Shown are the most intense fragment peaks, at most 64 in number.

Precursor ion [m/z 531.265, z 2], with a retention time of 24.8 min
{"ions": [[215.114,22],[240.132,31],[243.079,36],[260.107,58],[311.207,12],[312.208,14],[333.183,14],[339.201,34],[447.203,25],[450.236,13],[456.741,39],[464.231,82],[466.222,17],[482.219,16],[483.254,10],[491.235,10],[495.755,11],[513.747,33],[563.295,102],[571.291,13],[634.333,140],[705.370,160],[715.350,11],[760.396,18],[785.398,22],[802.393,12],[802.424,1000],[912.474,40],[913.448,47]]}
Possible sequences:
1. MQPAAVMTGR	confident
Theoretical neutral mass: 1060.5158 Da | Explained intensity: 91% | Bond coverage: 6 of 9 | Protein match: LptC-related lipopolysaccharide assembly protein (CCNA_03716, A0A0H3CE40) | Protein positions: 15-24 | Species: Caulobacter vibrioides | Specificity: one end was not made by the enzyme | Order not fixed by the main ion series: M1-Q2, T8-R10
What each peak is:
333.18  y3 +TGR
464.23  y4 +M
563.30  y5 +V
634.33  y6 +A
705.37  y7 +A
802.42  y8 +P
260.11  b2 +MQ
215.11  y2-NH3
447.20  y4-NH3
785.40  y8-NH3
912.47  y9-H2O
913.45  y9-NH3
456.74  y9-H2O 2+
243.08  b2-NH3
240.13  int(PAA)
339.20  int(PAAV)
571.29  int(PAAVMT)

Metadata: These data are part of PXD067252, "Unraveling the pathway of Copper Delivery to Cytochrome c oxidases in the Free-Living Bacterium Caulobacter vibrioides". Species sampled: Caulobacter vibrioides NA1000. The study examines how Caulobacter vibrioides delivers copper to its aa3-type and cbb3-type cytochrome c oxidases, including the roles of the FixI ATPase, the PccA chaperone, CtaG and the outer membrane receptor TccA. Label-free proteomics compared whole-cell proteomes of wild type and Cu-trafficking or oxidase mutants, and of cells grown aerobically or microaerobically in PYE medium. The sample: strain: NA1000; material: whole cells. Proteins were digested with trypsin. Run on timsTOF Pro.